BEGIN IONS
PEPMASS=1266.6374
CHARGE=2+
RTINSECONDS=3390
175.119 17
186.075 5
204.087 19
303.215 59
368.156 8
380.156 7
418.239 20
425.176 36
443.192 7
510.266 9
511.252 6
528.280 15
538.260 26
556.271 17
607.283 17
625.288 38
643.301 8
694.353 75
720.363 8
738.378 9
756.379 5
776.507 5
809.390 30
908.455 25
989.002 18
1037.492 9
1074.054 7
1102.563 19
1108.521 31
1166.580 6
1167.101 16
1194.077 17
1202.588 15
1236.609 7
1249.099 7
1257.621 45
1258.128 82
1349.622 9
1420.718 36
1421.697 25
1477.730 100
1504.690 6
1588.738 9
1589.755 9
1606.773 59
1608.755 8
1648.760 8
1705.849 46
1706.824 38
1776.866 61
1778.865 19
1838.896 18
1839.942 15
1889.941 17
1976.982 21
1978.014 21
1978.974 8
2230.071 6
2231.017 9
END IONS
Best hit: EAGAGGLSIAVEGPSKAEVDFEDRK
ID confidence: almost certain
Modified residues: none; Bonds covered: 19 of 24; From protein: Uncharacterized protein (DPMN_118122, A0A9D4JN80); Taxon: Dreissena polymorpha; Observed mass: 2531.260 Da
Fragment matches:
303.22: y2
368.16: b5-H2O
418.24: y3
425.18: b6-H2O
443.19: b6
528.28: a7
538.26: b7-H2O
556.27: b7
625.29: b8-H2O
643.30: b8
694.35: y5
738.38: b9-H2O
756.38: b9
809.39: y6
908.46: y7
989.00: y18 2+
1037.49: y8
1074.05: y20 2+
1102.56: y21 2+
1108.52: y9
1166.58: y23 2+
1236.61: y10
1257.62: prec-H2O 2+
1258.13: prec-NH3 2+
1420.72: y12
1477.73: y13
1588.74: y14-H2O
1589.76: y14-NH3
1606.77: y14
1705.85: y15
1776.87: y16
1838.90: b20
1889.94: y17
1976.98: y18
2230.07: b23

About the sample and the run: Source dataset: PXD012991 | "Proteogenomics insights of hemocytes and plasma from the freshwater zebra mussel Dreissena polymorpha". Sample from Dreissena polymorpha. The proteins had been digested by trypsin. The instrument in this experiment was Q Exactive.